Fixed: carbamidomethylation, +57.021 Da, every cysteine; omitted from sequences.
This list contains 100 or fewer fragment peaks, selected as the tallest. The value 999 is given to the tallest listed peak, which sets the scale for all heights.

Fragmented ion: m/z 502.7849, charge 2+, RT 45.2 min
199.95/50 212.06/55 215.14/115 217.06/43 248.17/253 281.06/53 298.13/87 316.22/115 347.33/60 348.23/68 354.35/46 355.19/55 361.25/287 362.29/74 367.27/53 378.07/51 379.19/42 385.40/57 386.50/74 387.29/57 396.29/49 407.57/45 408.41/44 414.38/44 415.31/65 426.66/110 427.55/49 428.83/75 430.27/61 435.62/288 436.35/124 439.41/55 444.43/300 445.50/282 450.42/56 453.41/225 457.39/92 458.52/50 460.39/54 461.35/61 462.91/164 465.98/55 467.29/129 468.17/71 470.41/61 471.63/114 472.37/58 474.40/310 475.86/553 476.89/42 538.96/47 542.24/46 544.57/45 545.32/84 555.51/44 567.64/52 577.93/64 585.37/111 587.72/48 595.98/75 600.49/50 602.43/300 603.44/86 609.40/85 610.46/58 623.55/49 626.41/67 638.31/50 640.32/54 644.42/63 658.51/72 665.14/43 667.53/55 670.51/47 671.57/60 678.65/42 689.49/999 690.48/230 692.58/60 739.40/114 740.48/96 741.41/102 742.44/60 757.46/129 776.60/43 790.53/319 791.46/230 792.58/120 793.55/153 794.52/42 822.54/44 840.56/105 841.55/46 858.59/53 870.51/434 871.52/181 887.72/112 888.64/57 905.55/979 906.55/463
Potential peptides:
#1 VN(deam)TSQILTK - high, 98%
Precursor error: +0.3 ppm
Matched intensity: 48%
Bond coverage: 8 of 8
Order taken from the database: none
Annotated peaks: y6 at 689.49 | y8 at 905.55 | y8+i at 906.55 | y7 at 790.53 | y4 at 474.40 | y8-H2O^2 at 444.43 | y5 at 602.43 | y3 at 361.25 | y2 at 248.17 | y6+i at 690.48 | y8^2 at 453.41 | b7 at 757.46 | b2 at 215.14 | b3 at 316.22 | b7-H2O at 739.40 | y5-NH3 at 585.37 | b8-H2O at 840.56 | y4-NH3 at 457.39 | b3-H2O at 298.13 | y5+i at 603.44 | y3+i at 362.29 | b6-H2O at 626.41 | b6 at 644.42 | b8 at 858.59

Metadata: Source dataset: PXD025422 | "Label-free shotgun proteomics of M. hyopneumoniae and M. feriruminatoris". The study covers Mesomycoplasma hyopneumoniae 232 and Mycoplasma feriruminatoris. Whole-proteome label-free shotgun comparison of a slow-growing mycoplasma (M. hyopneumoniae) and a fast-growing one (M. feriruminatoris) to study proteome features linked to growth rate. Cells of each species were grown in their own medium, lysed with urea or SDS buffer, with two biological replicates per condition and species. Conditions of this sample: strain: 232; material: cells; medium: Hayflick medium without glucose with 0.5% sodium pyruvate; time: 48 h growth. Protein cleavage by trypsin. Acquisition: CID on LTQ Orbitrap Velos. Fragment m/z values are accurate only to about 0.5.